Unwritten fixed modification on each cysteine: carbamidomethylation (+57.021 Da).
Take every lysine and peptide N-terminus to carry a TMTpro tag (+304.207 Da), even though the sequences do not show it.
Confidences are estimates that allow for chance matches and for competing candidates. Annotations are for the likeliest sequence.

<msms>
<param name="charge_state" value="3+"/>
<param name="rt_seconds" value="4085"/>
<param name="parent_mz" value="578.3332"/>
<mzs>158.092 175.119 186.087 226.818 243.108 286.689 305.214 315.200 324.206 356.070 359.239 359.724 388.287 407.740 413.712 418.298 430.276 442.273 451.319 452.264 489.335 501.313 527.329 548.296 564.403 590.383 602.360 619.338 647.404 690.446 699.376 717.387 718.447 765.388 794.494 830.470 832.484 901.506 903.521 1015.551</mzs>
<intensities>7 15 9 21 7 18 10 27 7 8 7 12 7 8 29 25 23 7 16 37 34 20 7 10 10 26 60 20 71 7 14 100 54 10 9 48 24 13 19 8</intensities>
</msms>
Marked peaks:
717.39,y7
647.40,b4
602.36,y6
718.45,b5
830.47,y8
489.34,b2
590.38,b3
418.30,b1
832.48,b6
430.28,y4
501.31,y5
903.52,b7
175.12,y1
699.38,y7-H2O
901.51,y9
305.21,tag ion
186.09,internal-AN
1015.55,y10
359.24,y3
690.45,a5
243.11,internal-GAN
158.09,y1-NH3
Possible sequences:
1) LATGANALDTAAAIR (0.99)
Mods: only the fixed ones; Calculated monoisotopic mass: 1731.9804 Da; Error: -1.5 ppm; Share of listed intensity explained: 70%; Backbone bonds with an ion: 13 of 14; Stretches of unproven order: A13-I14

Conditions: Protease: trypsin. Acquisition was done on Orbitrap Fusion Lumos.